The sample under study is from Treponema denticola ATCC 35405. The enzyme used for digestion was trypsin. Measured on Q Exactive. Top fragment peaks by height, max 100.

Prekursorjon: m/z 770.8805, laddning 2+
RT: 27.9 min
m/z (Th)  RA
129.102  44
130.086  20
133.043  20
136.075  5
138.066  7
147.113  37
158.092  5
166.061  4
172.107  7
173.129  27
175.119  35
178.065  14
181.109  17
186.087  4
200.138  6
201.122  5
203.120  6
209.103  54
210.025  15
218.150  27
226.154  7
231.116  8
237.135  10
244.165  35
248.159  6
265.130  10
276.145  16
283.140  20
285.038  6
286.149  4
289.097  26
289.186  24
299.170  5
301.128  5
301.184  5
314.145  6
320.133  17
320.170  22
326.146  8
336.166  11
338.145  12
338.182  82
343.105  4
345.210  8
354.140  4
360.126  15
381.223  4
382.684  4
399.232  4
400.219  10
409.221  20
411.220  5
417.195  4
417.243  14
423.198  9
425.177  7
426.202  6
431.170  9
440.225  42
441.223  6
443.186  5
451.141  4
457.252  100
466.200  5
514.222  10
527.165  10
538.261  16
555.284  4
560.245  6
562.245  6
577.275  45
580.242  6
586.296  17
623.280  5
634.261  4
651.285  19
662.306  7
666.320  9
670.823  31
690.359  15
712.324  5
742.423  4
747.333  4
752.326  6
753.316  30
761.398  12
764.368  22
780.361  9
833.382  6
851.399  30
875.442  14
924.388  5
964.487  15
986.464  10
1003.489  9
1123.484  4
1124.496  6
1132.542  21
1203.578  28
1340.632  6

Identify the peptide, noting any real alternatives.
TVHAEQNAIC(cam)QAAK [99%]

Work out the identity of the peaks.
338.18: b3
209.10: int. HA
577.28: y5
129.10: y1-H2O
147.11: y1
670.82: y12++
851.40: b8
1203.58: y11
218.15: y2
173.13: a2
289.10: int. C(cam)Q
289.19: y3
320.17: b3-H2O
1132.54: y10
409.22: b4
130.09: y1-NH3
133.04: immonium C(cam)
181.11: int. HA-CO
320.13: int. HAE-H2O
538.26: b5
690.36: y6
964.49: b9
417.24: y4
875.44: y8
761.40: y7
338.15: int. HAE
400.22: y4-NH3
986.46: y9-NH3
237.14: int. VH
780.36: b7
666.32: b6
431.17: int. C(cam)QAA
1003.49: y9
662.31: b12++
833.38: b8-H2O
560.25: y5-NH3
200.14: y2-H2O
314.15: int. QNA
1340.63: y12
426.20: b8++
299.17: int. NAI
443.19: int. AEQN
158.09: int. NA-CO
201.12: b2
399.23: y4-H2O
381.22: a4
186.09: int. NA
417.20: b8-H2O++

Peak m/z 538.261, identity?
m/z 538.261 is due to b5, that is, the first 5 residues (TVHAE), charge 1+.

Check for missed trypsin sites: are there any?
Count: 0.